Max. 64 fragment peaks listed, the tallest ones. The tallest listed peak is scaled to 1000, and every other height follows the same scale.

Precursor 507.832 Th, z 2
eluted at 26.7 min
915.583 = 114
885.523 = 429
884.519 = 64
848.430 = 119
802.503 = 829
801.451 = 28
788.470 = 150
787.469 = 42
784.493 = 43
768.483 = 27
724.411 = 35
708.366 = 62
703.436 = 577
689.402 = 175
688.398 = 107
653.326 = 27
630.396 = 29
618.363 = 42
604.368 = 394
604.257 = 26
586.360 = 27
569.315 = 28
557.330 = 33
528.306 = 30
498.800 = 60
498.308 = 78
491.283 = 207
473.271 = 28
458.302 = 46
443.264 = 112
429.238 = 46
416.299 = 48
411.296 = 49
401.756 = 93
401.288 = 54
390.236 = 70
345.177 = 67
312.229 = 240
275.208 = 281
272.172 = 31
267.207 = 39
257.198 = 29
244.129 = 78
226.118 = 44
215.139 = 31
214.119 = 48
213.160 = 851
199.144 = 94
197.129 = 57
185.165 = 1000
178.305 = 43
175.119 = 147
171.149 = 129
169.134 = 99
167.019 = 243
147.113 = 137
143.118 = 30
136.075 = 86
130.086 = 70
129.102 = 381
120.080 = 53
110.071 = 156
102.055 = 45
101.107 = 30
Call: VLVVITDKK 35% / VLVVLTDKK 30% / VIVVITDKK 30%
Mass alone cannot separate the I and L versions.
Measured neutral mass: 1013.649 Da
Fragment ions for the leading candidate: imm K (101.107); y1-H2O (129.102); y1-NH3 (130.086); y1 (147.113); int(VV-CO) (171.149); a2 (185.165); int(IT-H2O) (197.129); int(VV) (199.144); b2 (213.160); int(IT) (215.139); int(DK) (244.129); y2-H2O (257.198); y2 (275.208); b3 (312.229); int(TDK) (345.177); y3 (390.236); y7++ (401.756); b4 (411.296); int(VITD) (429.238); y8++ (458.302); y4-H2O (473.271); y4 (491.283); y5-H2O (586.360); y5 (604.368); y6 (703.436); y7-H2O (784.493); y7 (802.503); y8 (915.583)

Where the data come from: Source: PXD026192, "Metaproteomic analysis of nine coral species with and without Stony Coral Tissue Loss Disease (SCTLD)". Metaproteomic survey of the coral holobiont in nine reef-building coral species sampled as apparently healthy colonies or colonies with Stony Coral Tissue Loss Disease (SCTLD), to find molecular traits of disease progression shared across species. The runs here cover six species. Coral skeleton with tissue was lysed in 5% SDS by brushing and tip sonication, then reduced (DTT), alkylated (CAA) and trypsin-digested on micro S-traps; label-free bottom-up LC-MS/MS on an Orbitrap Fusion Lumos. Conditions of this sample: organism: Dichocoenia stokesii; material: coral nubbin (tissue with skeleton). Digestion was done with trypsin. Instrument | Orbitrap Fusion Lumos.